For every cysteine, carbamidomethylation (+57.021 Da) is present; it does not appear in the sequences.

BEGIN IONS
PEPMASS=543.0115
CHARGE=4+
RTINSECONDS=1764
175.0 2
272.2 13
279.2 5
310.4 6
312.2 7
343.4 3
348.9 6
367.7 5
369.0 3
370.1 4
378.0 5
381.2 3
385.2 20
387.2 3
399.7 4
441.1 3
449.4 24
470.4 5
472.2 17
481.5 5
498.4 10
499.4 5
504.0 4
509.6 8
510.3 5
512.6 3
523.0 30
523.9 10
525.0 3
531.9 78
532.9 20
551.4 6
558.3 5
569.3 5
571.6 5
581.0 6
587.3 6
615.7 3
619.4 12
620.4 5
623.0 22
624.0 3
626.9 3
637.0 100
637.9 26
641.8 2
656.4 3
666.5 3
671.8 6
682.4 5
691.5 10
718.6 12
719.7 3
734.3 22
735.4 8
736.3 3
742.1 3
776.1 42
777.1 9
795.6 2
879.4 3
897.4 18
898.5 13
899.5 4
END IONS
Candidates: {"RREENLYTPIYDFCHR": "near certain, 99%"}
Modified residues: only the fixed ones; Calculated mass: 2168.0222 Da; Source protein: 30S ribosomal protein S8, putative (Tb10.389.0130, Q388R7); Protein positions: 143-158
Fragment annotation: y2+ 312.2, y6++ 449.4, y3+ 472.2, b8-H2O++ 523.0, b8++ 531.9, y4+ 619.4, y4+ iso1 620.4, b10++ 637.0, b11++ 718.6, y5+ 734.3, y5+ iso1 735.4, b12++ 776.1, y6+ 897.4, y6+ iso1 898.5

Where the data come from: The material is from Trypanosoma brucei brucei TREU927. Affinity-purified small subunit assembly intermediate of the Trypanosoma brucei mitochondrial ribosome was analysed by LC-MS/MS to inventory mitoribosomal proteins and maturation factors. The inventory supported a cryo-EM structure. No comparison groups are designed. Reduction (TCEP), alkylation (iodoacetamide), Lys-C and trypsin digestion, Sep-Pak tC18 cleanup; LC-MS/MS on LTQ Orbitrap Elite, 120,000 resolution MS1, ion trap fragmentation. Conditions of this sample: strain: TREU927; material: affinity-purified mitoribosomal small subunit assembly intermediate. Proteolysis was carried out with trypsin. Acquisition instrument: LTQ Orbitrap Elite. MS2 resolution: low (0.5 m/z tolerance).